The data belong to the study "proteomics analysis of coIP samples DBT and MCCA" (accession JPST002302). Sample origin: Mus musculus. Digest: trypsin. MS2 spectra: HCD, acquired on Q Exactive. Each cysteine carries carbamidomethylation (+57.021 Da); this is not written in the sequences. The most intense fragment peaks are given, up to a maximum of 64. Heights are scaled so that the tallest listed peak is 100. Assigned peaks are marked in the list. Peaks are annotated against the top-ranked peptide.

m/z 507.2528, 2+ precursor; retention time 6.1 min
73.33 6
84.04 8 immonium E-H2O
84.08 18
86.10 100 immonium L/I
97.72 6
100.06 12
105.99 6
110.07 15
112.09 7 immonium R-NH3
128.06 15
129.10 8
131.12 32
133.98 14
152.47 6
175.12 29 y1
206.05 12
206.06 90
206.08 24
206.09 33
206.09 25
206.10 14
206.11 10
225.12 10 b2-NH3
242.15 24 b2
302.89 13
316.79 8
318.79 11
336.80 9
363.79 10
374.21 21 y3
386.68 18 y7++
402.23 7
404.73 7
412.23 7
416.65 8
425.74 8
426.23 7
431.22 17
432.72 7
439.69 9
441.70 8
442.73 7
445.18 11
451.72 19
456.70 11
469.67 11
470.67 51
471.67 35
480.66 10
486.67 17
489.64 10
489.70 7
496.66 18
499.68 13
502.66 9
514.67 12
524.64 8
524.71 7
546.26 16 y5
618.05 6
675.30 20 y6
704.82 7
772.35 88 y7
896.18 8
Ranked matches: {"IQPEGDAQR": 0.85}
Molecular formula: C41H68N14O16; Mass error: -2.7 ppm; Explained intensity: 31%; Taxon: Mus musculus; Neutral mass: 1012.491 Da; Order not shown by the fragments: I1-Q2, G5-D6, A7-Q8